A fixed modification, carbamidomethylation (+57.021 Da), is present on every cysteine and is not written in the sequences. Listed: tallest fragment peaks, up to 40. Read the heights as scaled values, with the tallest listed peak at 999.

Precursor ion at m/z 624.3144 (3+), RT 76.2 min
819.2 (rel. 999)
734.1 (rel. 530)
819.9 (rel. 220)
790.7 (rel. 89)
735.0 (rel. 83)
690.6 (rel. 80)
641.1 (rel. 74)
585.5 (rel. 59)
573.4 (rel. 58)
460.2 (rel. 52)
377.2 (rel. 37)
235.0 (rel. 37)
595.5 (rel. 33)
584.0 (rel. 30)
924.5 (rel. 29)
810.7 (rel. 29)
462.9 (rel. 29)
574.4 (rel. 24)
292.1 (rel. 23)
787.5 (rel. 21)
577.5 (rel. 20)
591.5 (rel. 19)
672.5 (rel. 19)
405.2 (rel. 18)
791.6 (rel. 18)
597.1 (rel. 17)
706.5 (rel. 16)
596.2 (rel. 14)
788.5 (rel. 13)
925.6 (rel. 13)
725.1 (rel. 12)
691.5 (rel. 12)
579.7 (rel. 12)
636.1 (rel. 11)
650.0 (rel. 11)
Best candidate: SM(ox)GISVNLEHDVIGIDR - 99%
Modified residues: oxidation on M2
Formula: C78H131N23O28S
Theoretical neutral mass: 1869.9255 Da
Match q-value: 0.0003
Source protein: NADH oxidase (NOxase) (nox, Q601A3)
Protein positions: 68-84
Measured neutral mass: 1869.921 Da
Residues the ladder does not order: V6-N7, L8-E9, G14-R17
Explained peaks: {"819.2": "y(15)++", "734.1": "y(13)++", "790.7": "y(14)++", "690.6": "y(12)++", "573.4": "y(5)", "460.2": "y(4)", "377.2": "a(4)", "235.0": "b(2)", "595.5": "y(16)+++", "584.0": "y(10)++", "924.5": "y(8)", "462.9": "y(8)++", "574.4": "y(5) 13C", "292.1": "b(3)", "787.5": "y(7)", "672.5": "y(6)", "405.2": "b(4)", "788.5": "y(7) 13C", "925.6": "y(8) 13C"}

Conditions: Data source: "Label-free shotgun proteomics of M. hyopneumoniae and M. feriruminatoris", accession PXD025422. The study covers Mesomycoplasma hyopneumoniae 232 and Mycoplasma feriruminatoris. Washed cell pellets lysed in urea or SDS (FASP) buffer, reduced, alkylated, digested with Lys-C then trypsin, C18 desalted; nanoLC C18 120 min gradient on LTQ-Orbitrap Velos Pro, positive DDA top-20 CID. Sample details: strain: 232; material: cells; medium: Hayflick medium without glucose with 0.5% sodium pyruvate; time: 48 h growth. Proteolytic enzyme: trypsin. Fragmentation by CID; spectra measured on LTQ Orbitrap Velos. Fragment tolerance: 0.5 m/z.